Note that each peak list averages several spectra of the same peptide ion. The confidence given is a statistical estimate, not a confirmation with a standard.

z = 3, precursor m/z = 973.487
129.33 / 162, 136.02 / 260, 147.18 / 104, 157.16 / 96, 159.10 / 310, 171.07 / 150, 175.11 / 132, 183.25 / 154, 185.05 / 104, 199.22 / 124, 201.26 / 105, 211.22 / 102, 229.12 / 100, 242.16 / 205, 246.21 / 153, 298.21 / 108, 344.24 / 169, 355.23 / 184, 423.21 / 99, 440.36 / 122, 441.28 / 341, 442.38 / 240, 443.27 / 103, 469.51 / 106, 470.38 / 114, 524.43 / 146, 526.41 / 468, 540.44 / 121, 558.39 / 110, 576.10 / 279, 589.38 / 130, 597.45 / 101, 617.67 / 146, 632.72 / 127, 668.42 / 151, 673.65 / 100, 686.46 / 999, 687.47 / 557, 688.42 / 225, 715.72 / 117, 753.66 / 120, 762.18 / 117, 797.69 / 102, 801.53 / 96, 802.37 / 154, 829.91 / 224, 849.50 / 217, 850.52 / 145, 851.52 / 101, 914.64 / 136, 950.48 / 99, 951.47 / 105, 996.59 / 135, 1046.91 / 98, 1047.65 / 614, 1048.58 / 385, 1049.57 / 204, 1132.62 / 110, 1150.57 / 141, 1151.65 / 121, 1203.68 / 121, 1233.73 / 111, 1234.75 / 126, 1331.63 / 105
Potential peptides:
1) LPSGIEMSVHVLTTGYWPTYPPMDVK | confident, 99%
PTMs: none; Molecular formula: C135H204N30O38S2; Calculated monoisotopic mass: 2917.4394 Da; Intensity explained: 57%; Backbone bonds with an ion: 16 of 25; Order not shown by the fragments: L1-P2, I5-E6, M7-V9, L12-G15, P22-D24
Peak identities:
imm(Y)	136.02
y1	147.18
imm(W)	159.10
a2	183.25
b2	211.22
y2	246.21
b3	298.21
b4	355.23
a5	440.36
y9^2	524.43
b10^2	526.41
b11^2	576.10
y5	589.38
b6	597.45
y6-H2O	668.42
y6	686.46
y6 iso1	687.47
b15^2	762.18
y7	849.50
y7 iso1	850.52
b9	914.64
y8	950.48
y9	1047.65
y9 iso1	1048.58
b11-H2O	1132.62
b11	1150.57
b11 iso1	1151.65
y10	1233.73

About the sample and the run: The sample originates from Zea mays. Fragment ions were generated by HCD. Expect fragment mass errors of up to 0.5 m/z.